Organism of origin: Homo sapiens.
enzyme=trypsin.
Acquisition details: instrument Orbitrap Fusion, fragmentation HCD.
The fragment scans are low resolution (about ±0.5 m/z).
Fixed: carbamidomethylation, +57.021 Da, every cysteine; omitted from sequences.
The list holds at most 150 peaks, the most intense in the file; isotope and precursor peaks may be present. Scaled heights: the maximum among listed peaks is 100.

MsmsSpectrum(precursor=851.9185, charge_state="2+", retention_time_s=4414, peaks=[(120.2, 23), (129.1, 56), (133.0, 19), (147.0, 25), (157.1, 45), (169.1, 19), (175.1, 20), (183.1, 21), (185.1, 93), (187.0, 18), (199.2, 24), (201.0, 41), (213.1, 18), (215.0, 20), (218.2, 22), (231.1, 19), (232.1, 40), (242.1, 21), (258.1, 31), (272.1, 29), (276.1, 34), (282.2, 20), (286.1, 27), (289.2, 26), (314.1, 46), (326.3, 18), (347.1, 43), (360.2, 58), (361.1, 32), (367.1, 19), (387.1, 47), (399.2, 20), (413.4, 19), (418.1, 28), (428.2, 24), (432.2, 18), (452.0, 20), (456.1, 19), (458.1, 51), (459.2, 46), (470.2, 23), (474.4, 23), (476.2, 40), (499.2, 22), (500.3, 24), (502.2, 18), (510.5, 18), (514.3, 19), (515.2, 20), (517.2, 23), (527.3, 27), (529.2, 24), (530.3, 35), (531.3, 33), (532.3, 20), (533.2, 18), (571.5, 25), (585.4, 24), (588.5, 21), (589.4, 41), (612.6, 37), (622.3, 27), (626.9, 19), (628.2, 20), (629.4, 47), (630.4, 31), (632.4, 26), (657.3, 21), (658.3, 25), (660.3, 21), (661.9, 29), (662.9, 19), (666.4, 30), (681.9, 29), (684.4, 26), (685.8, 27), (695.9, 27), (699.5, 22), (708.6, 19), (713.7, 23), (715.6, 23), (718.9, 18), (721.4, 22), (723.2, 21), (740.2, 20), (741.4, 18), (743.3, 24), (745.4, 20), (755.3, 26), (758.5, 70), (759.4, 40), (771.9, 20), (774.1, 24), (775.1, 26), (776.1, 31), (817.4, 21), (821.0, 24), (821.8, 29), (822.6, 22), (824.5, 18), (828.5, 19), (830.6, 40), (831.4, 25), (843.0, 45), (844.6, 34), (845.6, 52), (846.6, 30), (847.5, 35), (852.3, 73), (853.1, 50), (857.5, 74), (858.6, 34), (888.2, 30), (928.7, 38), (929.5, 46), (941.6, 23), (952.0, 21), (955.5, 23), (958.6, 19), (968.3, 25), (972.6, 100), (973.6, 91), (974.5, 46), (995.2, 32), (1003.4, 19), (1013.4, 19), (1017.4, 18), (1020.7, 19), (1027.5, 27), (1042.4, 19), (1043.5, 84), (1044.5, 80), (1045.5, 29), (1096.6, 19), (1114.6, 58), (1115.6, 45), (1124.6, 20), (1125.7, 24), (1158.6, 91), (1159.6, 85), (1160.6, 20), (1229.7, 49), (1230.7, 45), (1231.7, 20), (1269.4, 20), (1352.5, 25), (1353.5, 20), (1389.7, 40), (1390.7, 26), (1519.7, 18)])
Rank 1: no reliable match
Neutral mass: 1701.822 Da